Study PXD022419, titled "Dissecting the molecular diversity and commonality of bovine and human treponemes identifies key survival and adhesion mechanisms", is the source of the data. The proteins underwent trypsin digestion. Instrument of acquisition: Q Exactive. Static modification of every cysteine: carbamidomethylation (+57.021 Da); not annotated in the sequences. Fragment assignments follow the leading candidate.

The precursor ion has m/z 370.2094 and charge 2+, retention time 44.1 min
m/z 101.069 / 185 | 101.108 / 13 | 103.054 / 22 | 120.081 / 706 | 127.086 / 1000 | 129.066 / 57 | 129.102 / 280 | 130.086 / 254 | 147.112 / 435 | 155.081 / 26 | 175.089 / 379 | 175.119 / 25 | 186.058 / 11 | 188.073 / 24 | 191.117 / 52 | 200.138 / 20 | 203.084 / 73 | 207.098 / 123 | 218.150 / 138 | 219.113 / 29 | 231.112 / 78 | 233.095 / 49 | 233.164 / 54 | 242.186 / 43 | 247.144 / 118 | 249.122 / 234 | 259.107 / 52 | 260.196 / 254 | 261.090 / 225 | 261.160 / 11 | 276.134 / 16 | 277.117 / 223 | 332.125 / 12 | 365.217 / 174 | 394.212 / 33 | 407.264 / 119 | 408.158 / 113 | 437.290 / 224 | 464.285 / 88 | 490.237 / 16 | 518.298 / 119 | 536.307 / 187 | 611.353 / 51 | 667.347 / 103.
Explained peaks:
y1: 147.11
y2: 218.15
y3: 365.22
y4: 464.29
y5: 611.35
b2: 129.07
b3: 276.13
y1-H2O: 129.10
y1-NH3: 130.09
y2-H2O: 200.14
FVF internal: 394.21
immonium K: 101.11
immonium F: 120.08
Peptide: GAFVFAK
Confidence in the match: very strong, 99%
Next best: -
Mods: none
Molecular formula: C37H54N8O8
Theoretical neutral mass: 738.4065 Da
Mass error: -3.0 ppm
Share of listed intensity explained: 35%
Bonds covered: 5 of 6
Stretches of unproven order: G1-A2